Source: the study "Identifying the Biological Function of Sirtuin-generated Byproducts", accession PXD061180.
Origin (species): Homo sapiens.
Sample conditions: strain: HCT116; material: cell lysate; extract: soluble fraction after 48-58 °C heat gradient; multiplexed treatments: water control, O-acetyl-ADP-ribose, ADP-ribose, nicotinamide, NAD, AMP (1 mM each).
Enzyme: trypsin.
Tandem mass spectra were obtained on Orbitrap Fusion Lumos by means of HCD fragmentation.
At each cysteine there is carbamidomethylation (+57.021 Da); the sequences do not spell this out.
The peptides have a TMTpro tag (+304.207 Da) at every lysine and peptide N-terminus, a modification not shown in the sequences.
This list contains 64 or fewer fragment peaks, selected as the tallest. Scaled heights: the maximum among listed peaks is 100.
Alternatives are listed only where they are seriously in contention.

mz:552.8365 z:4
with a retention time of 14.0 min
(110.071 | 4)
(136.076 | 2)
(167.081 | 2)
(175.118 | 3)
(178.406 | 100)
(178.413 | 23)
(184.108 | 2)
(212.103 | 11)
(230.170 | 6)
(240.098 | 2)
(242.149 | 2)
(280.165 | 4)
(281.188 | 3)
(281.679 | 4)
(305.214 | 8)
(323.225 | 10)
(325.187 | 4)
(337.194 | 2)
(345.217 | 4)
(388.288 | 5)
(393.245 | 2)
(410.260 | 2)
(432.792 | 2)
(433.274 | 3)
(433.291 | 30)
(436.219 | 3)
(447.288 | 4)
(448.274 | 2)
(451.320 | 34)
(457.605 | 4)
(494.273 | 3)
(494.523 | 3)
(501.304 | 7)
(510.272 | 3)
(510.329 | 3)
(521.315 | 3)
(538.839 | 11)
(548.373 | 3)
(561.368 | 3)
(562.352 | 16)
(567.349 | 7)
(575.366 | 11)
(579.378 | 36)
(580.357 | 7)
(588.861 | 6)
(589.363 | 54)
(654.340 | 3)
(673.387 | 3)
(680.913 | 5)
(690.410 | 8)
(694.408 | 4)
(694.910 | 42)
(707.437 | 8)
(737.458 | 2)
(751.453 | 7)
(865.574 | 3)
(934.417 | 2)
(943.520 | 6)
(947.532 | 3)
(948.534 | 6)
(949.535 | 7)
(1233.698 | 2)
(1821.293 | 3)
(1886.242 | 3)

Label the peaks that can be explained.
m/z 589.363: b6^2+
m/z 694.910: b8^2+
m/z 579.378: y2
m/z 451.320: y1
m/z 433.291: b2^2+
m/z 562.352: y2-NH3
m/z 538.839: b5^2+
m/z 212.103: PN internal
m/z 690.410: y3-NH3
m/z 305.214: cleaved tag
m/z 707.437: y3
m/z 751.453: b9^2+
m/z 580.357: b6-H2O^2+
m/z 325.187: PNL internal
m/z 281.679: y2-NH3^2+
m/z 510.329: b4^2+
m/z 561.368: y2-H2O
m/z 433.274: b1
m/z 865.574: b2
m/z 184.108: PN-CO internal
m/z 242.149: LQ internal

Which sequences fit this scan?
QKPGGTPNLQQK (99%)

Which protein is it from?
Inactive tyrosine-protein kinase PRAG1 (PRAG1, Q86YV5), residues 1222 to 1233.

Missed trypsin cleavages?
It has none.

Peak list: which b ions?
b1, b2, b4, b5, b6, b8 and b9.

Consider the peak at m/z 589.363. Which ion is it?
The peak at m/z 589.363 is b6^2+: the first 6 residues (QKPGGT), charge 2+.